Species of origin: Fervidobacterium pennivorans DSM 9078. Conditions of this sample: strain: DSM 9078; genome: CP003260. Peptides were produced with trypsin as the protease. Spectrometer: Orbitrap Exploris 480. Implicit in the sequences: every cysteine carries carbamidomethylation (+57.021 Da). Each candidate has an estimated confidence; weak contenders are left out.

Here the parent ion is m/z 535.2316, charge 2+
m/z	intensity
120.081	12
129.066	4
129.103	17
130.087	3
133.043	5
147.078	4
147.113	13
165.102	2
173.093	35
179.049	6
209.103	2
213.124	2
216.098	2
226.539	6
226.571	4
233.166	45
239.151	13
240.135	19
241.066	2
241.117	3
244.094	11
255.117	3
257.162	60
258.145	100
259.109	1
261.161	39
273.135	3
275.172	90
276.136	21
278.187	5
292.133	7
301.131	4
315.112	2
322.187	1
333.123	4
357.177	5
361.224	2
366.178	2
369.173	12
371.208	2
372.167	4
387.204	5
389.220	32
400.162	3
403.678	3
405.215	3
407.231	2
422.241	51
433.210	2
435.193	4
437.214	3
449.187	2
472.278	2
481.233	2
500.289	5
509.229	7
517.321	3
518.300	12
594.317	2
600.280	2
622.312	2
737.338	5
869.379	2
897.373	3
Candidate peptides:
#1 HYAHIDCPG, 0.65
Neutral mass: 1068.449 Da
Interpreted peaks: 133.043 -> immonium C(cam), 173.093 -> y2, 255.117 -> b4(2+), 273.135 -> a2, 301.131 -> b2, 315.112 -> y3-H2O, 333.123 -> y3, 369.173 -> b6(2+), 372.167 -> b3, 449.187 -> b7(2+), 481.233 -> a4, 509.229 -> b4, 594.317 -> a5, 622.312 -> b5, 737.338 -> b6, 869.379 -> a7, 897.373 -> b7